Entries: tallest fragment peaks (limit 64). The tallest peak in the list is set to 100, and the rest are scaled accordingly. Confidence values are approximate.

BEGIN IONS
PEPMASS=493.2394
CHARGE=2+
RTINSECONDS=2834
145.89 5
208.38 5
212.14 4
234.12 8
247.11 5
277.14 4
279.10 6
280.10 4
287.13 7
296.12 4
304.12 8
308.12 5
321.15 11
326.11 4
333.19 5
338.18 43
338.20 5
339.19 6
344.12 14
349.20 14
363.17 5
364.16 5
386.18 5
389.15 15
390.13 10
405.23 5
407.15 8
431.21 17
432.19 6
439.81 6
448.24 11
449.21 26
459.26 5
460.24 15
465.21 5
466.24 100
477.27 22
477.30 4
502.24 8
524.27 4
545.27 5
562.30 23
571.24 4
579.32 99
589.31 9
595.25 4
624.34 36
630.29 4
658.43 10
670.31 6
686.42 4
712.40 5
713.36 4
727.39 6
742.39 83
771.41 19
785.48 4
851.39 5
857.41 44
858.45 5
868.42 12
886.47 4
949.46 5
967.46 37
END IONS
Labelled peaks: y2 (338.18) | y3 (466.24) | y4 (579.32) | y5 (742.39) | y6 (857.41) | b3 (407.15) | y2-NH3 (321.15) | y3-NH3 (449.21) | y4-NH3 (562.30) | b3-NH3 (390.13) | b5-H2O (630.29) | internal DY (279.10)
Assignment: QDYLQYR, 0.99
PTMs: none; Share of listed intensity explained: 51%; Bond coverage: 5 of 6; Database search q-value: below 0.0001; Measured neutral mass: 984.464 Da
Another precursor seems to contribute: TNFFQTTK/2 at m/z 493.75, with y3 (349.20) | b3 (363.17) | y4 (477.27) | y5 (624.34)

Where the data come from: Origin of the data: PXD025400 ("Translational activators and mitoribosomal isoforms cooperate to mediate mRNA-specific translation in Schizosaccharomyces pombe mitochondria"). Derived from Schizosaccharomyces pombe 927. Conditions of this sample: material: mitochondria; extract: anti-cMyc immunoprecipitate. Protease used: trypsin. The instrument in this experiment was timsTOF Pro.